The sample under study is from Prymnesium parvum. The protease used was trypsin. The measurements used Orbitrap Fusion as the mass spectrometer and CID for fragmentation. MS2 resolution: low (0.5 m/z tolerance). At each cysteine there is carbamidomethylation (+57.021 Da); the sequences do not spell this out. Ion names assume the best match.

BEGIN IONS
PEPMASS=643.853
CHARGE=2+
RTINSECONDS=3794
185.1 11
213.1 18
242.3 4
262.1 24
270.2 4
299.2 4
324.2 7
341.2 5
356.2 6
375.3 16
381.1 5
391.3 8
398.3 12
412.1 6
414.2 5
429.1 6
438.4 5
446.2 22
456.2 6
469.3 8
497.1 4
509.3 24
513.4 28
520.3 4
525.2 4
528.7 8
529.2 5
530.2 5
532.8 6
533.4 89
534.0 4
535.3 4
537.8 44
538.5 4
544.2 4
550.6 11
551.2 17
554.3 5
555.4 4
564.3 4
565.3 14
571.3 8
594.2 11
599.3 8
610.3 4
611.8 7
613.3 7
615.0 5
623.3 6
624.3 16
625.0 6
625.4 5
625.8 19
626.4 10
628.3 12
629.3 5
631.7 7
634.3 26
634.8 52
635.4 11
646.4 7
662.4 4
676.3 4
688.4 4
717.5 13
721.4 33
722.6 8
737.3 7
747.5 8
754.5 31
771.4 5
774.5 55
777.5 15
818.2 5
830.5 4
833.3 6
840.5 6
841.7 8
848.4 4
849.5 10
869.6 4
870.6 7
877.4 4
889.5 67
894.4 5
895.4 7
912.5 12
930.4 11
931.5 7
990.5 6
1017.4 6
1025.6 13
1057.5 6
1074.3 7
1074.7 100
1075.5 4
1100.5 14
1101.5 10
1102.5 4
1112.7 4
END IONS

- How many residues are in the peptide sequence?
  The peptide is 13 residues long.

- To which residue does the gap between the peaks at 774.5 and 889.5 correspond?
  Gap of 115.0 observed, consistent with residue mass 115.0 for aspartate (D).

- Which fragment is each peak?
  {"y2 +SR": 262.1, "y3 +I": 375.3, "y4 +A": 446.2, "y5 +S": 533.4, "y6 +I": 646.4, "y7 +A": 717.5, "y8 +G": 774.5, "y9 +D": 889.5, "y10^2+ +Q": 509.3, "y11 +G": 1074.7, "y11^2+": 537.8, "b2 +VI": 213.1, "b3 +G": 270.2, "b4 +Q": 398.3, "b5 +D": 513.4, "b8 +GAI": 754.5, "b10 +SA": 912.5, "b11 +I": 1025.6, "b12 +S": 1112.7, "y6-H2O": 628.3, "y11-NH3": 1057.5, "b7-NH3": 624.3, "b10-NH3": 895.4, "a2": 185.1, "a3": 242.3, "a7": 613.3, "p-H2O^2+": 634.8, "y6-H2O isotope": 629.3, "y11 isotope": 1075.5}

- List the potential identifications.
  VIGQDGAISAISR
Estimated confidence: confident

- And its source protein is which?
  Clp R domain-containing protein (AB1Y20_013221, A0AB34IN11), residues 517 to 529.

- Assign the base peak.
  m/z 1074.7 is y11: the last 11 residues (GQDGAISAISR), charge 1+.